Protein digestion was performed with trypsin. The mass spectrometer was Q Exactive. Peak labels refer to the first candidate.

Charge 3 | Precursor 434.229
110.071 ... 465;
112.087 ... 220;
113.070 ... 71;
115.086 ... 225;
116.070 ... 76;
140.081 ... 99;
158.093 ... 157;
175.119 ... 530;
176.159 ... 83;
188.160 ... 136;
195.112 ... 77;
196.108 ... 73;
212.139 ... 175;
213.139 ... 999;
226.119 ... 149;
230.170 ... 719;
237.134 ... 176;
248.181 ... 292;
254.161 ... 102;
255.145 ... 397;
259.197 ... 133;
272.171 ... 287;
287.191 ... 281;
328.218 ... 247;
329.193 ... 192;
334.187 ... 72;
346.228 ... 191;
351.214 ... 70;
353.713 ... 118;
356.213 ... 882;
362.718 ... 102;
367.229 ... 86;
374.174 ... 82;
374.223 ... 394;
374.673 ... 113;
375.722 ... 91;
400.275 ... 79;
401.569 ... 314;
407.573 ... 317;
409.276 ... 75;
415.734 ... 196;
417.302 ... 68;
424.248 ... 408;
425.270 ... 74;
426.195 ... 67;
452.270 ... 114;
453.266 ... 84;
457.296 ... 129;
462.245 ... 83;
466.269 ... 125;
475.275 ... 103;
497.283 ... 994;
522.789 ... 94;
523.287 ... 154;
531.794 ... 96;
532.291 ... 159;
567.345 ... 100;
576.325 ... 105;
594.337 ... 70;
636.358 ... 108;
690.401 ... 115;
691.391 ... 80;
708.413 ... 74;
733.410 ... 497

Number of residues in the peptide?
The peptide has 9 residues.

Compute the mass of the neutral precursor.
Using (m/z − 1.00728) × 3, the mass is 1299.665 Da.

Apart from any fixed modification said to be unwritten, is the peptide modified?
Yes, report a TMT 6/10/11-plex tag on the N-terminus and phosphorylation on S2.

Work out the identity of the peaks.
y1 +R: 175.119
y2 +P: 272.171
y4 +PQ: 497.283
y6^2+ +PR: 375.722
y7^2+ +P: 424.248
b1 +[TMT6plex]-G: 287.191
y1-NH3: 158.093
y2-H2O: 254.161
y2-NH3: 255.145
y5-NH3: 636.358
y6-NH3: 733.410
y7-NH3^2+: 415.734
b2-H3PO4: 356.213
b3-H3PO4: 453.266
b5-H3PO4^2+: 353.713
b7-H3PO4^2+: 466.269
a1: 259.197
a2: 426.195
prec-H3PO4^3+: 401.569
internal PP: 195.112
internal PQ: 226.119
internal PPR: 351.214
internal PPRPQ: 576.325
imm(R-NH3): 112.087
whole tag: 230.170

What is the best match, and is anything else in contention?
[TMT6plex]-GS[Phospho]PPRPQPR
Conf.: high, 99%
Next best: none close

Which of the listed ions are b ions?
b1.

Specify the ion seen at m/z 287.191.
The ion b1 accounts for m/z 287.191: the first residue (G), charge 1+.

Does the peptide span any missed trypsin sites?
The peptide contains none.

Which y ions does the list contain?
y1, y2, y4, y6 and y7.